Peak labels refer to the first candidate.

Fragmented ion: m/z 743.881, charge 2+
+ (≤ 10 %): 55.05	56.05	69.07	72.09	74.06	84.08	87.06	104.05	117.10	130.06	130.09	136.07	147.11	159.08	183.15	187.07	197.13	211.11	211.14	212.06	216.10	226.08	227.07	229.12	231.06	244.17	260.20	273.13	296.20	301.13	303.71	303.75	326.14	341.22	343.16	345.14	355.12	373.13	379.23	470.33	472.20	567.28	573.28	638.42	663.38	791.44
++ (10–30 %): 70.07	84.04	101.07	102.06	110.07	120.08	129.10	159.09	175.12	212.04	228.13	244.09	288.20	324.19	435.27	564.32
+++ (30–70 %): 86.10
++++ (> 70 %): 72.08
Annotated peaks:
m/z 175.12: y1 +R
m/z 288.20: y2 +I
m/z 435.27: y3 +F
m/z 564.32: y4 +E
m/z 663.38: y5 +V
m/z 791.44: y6 +Q
m/z 324.19: b3 +[-17.0265]-QIV
m/z 567.28: b5 +QD
m/z 573.28: y9-H2O^2
m/z 84.04: a1
m/z 197.13: a2
m/z 296.20: a3
m/z 211.11: internal VE-H2O
m/z 216.10: internal QD-CO
m/z 228.13: internal VQ
m/z 229.12: internal VE
m/z 244.09: internal QD
m/z 341.22: internal IVQ
m/z 343.16: internal VQD
m/z 355.12: internal QDE-H2O
m/z 373.13: internal QDE
m/z 472.20: internal VQDE
m/z 72.08: imm. V
m/z 86.10: imm. L/I
m/z 101.07: imm. Q
m/z 102.06: imm. E
m/z 120.08: imm. F
Candidate peptides:
1. [-17.0265]-QIVQDEQVEFIR (firm, 99%)
Modified residues: cyclisation to pyroglutamate on the N-terminus
Molecular formula: C66H103N17O22
Explained intensity: 65%
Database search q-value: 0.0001
Protein match: Glutamine synthetase (FTRO_0021440, A0A3F3GY18)
Position in protein: 13-24
Organism: Fructobacillus tropaeoli
Precursor neutral mass: 1485.747 Da
Order not fixed by the main ion series: Q1-V3, Q4-D5

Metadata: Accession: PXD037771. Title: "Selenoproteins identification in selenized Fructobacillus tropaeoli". The sample analysed here came from Fructobacillus tropaeoli. Recorded for this sample: strain: CRL 2034; material: cell-free extract; medium: MRSf; time: 24 h growth; extract: size-exclusion chromatography selenium peak fraction, trypsin digest. Proteolysis: trypsin. Acquisition: HCD on Q Exactive HF.